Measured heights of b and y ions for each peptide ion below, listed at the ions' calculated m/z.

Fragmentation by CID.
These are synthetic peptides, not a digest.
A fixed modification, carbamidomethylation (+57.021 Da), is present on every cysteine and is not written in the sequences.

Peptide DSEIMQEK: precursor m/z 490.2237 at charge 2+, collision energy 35
147.113, 24 "y1"
203.066, 153 "b2"
268.131, 15 "y4++"
276.155, 129 "y2"
324.673, 8 "y5++"
332.109, 317 "b3"
389.194, 79 "y6++"
404.214, 329 "y3"
432.710, 57 "y7++"
445.193, 472 "b4"
535.254, 999 "y4"
576.233, 172 "b5"
648.339, 791 "y5"
704.292, 89 "b6"
777.381, 463 "y6"
833.335, 60 "b7"
864.413, 2 "y7"

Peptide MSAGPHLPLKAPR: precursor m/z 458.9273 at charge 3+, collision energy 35
172.108, 5 "y3++"
175.119, 67 "y1"
219.080, 71 "b2"
236.156, 16 "y4++"
272.172, 82 "y2"
290.117, 58 "b3"
291.129, 18 "b6++"
292.698, 14 "y5++"
341.224, 77 "y6++"
343.209, 63 "y3"
347.138, 42 "b4"
396.197, 29 "b8++"
397.766, 63 "y7++"
444.191, 89 "b5"
452.739, 999 "b9++"
471.304, 33 "y4"
514.822, 267 "y9++"
516.787, 78 "b10++"
543.333, 330 "y10++"
552.305, 43 "b11++"
578.851, 509 "y11++"
581.250, 297 "b6"
584.388, 45 "y5"
622.367, 846 "y12++"
681.441, 35 "y6"
694.334, 13 "b7"
791.387, 1 "b8"
794.525, 16 "y7"
904.471, 9 "b9"
931.584, 2 "y8"
1028.636, 1 "y9"

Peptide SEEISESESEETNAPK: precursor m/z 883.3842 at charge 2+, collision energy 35
244.166, 1 "y2"
315.203, 125 "y3"
346.124, 220 "b3"
429.246, 101 "y4"
438.209, 2 "y8++"
459.209, 202 "b4"
530.293, 247 "y5"
546.241, 104 "b5"
546.246, 104 "y10++"
610.768, 10 "y11++"
654.284, 6 "y12++"
659.336, 318 "y6"
675.283, 178 "b6"
710.826, 76 "y13++"
762.315, 110 "b7"
775.347, 145 "y14++"
788.378, 290 "y7"
875.411, 661 "y8"
891.358, 42 "b8"
978.390, 104 "b9"
1004.453, 356 "y9"
1091.485, 999 "y10"
1107.432, 78 "b10"
1220.528, 357 "y11"
1236.475, 130 "b11"
1307.560, 957 "y12"
1337.523, 80 "b12"
1420.644, 135 "y13"
1451.566, 162 "b13"
1522.603, 424 "b14"
1549.686, 11 "y14"
1619.656, 8 "b15"

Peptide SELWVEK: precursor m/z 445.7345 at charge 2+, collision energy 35
147.113, 19 "y1"
217.082, 367 "b2"
276.155, 37 "y2"
281.155, 1 "y4++"
330.166, 83 "b3"
337.697, 23 "y5++"
375.224, 73 "y3"
402.219, 5 "y6++"
516.245, 37 "b4"
561.303, 211 "y4"
615.314, 22 "b5"
674.387, 999 "y5"
744.356, 43 "b6"
803.430, 8 "y6"

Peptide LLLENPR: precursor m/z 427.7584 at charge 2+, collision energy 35
175.119, 2 "y1"
227.175, 329 "b2"
272.172, 33 "y2"
314.674, 69 "y5++"
340.259, 61 "b3"
371.216, 19 "y6++"
386.215, 72 "y3"
469.302, 31 "b4"
515.257, 175 "y4"
583.345, 17 "b5"
628.341, 999 "y5"
680.398, 1 "b6"
741.425, 35 "y6"

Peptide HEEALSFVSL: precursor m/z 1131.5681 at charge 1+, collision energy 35
318.202, 1 "y3"
396.151, 21 "b3"
465.271, 6 "y4"
467.188, 55 "b4"
552.303, 33 "y5"
580.273, 156 "b5"
665.387, 4 "y6"
667.305, 110 "b6"
736.424, 9 "y7"
814.373, 265 "b7"
865.467, 24 "y8"
913.441, 999 "b8"
994.509, 6 "y9"
1000.473, 302 "b9"

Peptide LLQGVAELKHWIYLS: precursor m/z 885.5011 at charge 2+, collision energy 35
355.234, 27 "b3"
382.197, 16 "y3"
412.255, 11 "b4"
495.281, 14 "y4"
511.324, 48 "b5"
530.303, 5 "y8++"
545.324, 8 "b10++"
582.361, 27 "b6"
594.824, 1 "y9++"
630.343, 7 "y10++"
638.364, 60 "b11++"
681.361, 91 "y5"
694.906, 263 "b12++"
708.388, 18 "y12++"
711.404, 85 "b7"
772.417, 51 "y13++"
776.438, 479 "b13++"
818.420, 55 "y6"
824.488, 104 "b8"
828.959, 14 "y14++"
832.980, 999 "b14++"
946.515, 50 "y7"
952.583, 21 "b9"
1059.599, 39 "y8"
1089.641, 10 "b10"
1188.641, 38 "y9"
1259.678, 103 "y10"
1275.721, 56 "b11"
1358.747, 11 "y11"
1388.805, 112 "b12"
1415.768, 24 "y12"
1543.827, 2 "y13"
1551.868, 3 "b13"
1656.911, 1 "y14"